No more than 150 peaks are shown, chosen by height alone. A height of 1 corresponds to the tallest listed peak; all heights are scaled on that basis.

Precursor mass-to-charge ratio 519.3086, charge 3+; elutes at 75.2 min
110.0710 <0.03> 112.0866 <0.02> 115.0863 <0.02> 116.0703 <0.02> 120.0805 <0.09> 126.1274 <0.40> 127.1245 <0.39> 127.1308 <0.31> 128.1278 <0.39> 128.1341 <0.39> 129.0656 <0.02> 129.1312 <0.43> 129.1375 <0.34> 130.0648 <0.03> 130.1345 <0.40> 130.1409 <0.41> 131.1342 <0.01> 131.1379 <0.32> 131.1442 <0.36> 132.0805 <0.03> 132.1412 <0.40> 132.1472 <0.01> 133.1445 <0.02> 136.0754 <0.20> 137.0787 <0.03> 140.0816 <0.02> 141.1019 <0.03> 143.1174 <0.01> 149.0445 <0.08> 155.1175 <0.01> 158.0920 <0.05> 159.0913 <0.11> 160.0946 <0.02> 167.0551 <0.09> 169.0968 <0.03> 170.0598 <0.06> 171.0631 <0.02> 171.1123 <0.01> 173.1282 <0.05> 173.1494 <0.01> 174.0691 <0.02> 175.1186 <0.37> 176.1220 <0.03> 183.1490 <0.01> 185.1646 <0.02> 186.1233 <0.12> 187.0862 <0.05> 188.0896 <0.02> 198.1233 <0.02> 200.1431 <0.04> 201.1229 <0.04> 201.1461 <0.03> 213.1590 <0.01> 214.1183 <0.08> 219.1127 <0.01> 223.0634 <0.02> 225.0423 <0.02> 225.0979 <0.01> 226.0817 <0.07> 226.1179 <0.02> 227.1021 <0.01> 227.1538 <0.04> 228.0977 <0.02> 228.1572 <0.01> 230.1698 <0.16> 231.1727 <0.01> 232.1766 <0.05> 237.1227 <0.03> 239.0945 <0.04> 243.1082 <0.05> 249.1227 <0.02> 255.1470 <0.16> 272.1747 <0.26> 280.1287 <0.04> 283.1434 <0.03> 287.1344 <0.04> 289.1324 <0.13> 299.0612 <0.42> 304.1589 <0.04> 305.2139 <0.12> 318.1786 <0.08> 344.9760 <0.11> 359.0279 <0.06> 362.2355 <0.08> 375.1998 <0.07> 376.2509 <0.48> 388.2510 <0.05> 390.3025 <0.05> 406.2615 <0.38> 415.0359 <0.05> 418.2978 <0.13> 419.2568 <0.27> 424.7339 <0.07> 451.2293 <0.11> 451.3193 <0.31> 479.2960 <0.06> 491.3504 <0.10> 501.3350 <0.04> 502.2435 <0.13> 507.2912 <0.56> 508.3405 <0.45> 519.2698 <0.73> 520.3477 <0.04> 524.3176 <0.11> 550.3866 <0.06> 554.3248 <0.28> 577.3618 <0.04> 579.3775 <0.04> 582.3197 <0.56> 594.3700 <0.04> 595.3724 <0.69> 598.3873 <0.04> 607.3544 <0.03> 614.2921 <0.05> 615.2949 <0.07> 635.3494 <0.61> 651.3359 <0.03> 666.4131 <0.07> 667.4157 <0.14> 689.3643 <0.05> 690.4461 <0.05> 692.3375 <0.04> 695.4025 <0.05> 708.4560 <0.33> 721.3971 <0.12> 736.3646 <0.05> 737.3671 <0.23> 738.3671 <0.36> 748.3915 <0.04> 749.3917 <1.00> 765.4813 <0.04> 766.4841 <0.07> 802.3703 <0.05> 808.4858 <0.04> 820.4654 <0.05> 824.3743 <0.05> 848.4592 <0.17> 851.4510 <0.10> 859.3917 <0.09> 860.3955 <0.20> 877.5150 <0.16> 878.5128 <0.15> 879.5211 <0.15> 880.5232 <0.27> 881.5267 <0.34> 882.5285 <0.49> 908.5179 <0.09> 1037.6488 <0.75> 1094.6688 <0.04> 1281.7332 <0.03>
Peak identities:
m/z 451.3193: y1
m/z 508.3405: y2
m/z 595.3724: y3
m/z 708.4560: y4
m/z 376.2509: b1
m/z 507.2912: b2
m/z 635.3494: b3
m/z 749.3917: b4
m/z 848.4592: b5
m/z 577.3618: y3-H2O
m/z 690.4461: y4-H2O
m/z 582.3197: y8-NH3²⁺
m/z 479.2960: a2
m/z 607.3544: a3
m/z 721.3971: a4
m/z 820.4654: a5
m/z 305.2139: tag ion
m/z 126.1274: tag reporter
m/z 127.1245: tag reporter
m/z 127.1308: tag reporter
m/z 128.1278: tag reporter
m/z 128.1341: tag reporter
m/z 129.1312: tag reporter
m/z 129.1375: tag reporter
m/z 130.1345: tag reporter
m/z 130.1409: tag reporter
m/z 131.1342: tag reporter
m/z 131.1379: tag reporter
m/z 131.1442: tag reporter
m/z 132.1412: tag reporter
m/z 132.1472: tag reporter
m/z 133.1445: tag reporter
Peptide candidates:
1) (+304.21)-AMQNVLSGK(+304.21) [99%]
Modifications: a TMTpro tag on the N-terminus and a TMTpro tag on K9
Matched intensity: 48%
Backbone bonds with an ion: 8 of 8
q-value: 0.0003
Source protein: NADH dehydrogenase [ubiquinone] 1 alpha subcomplex subunit 2 (Ndufa2, Q9CQ75)
Protein's organism: Mus musculus
Precursor neutral mass: 1554.904 Da
Order not shown by the fragments: none

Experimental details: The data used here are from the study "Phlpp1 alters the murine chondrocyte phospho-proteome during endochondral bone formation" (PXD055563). Material from Mus musculus was analysed. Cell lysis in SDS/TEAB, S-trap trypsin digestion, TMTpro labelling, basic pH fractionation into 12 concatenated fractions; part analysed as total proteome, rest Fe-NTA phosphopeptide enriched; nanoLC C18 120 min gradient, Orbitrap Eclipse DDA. Conditions of this sample: material: chondrocytes; extract: total protein (unenriched); fraction: 04. Protease used: trypsin.